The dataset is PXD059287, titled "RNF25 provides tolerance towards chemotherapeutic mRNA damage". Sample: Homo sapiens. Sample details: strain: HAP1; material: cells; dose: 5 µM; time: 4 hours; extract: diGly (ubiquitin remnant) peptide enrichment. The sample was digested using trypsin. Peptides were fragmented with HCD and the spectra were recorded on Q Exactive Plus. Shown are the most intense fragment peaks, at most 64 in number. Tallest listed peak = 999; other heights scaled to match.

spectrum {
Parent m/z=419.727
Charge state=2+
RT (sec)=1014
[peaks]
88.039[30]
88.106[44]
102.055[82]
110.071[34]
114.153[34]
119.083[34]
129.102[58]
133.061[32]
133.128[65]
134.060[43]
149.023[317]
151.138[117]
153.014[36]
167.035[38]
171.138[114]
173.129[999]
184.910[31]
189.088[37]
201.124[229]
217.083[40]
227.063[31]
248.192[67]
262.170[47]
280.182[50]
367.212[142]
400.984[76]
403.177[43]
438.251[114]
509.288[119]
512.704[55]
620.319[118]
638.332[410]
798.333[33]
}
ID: SLEAASEK[Label:2H(4)] (0.99)
Modifications: a SILAC label on K8 | Molecular formula: C34H55[2H]4N9O15 | Calculated monoisotopic mass: 837.4382 Da | Matched intensity: 69% | Backbone bonds with an ion: 6 of 7 | Order not fixed by the main ion series: S1-L2
Ions assigned: 102.055: imm(E), 133.128: y1-H2O, 151.138: y1, 173.129: a2, 189.088: internal-SE-CO, 201.124: b2, 217.083: internal-SE, 262.170: y2-H2O, 280.182: y2, 367.212: y3, 438.251: y4, 509.288: y5, 620.319: y6-H2O, 638.332: y6